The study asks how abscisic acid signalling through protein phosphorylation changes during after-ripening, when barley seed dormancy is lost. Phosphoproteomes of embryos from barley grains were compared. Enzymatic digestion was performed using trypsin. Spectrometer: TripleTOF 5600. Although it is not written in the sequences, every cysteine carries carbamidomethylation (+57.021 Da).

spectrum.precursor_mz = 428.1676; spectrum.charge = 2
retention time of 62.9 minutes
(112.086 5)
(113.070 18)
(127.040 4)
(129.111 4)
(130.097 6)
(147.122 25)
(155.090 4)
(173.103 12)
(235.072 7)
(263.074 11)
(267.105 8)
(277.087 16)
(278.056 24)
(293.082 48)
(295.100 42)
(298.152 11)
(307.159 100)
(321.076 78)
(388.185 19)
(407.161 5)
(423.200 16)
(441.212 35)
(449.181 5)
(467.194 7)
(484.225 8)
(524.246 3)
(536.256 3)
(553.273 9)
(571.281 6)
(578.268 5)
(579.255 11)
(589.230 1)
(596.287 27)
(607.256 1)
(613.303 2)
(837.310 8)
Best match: no peptide assigned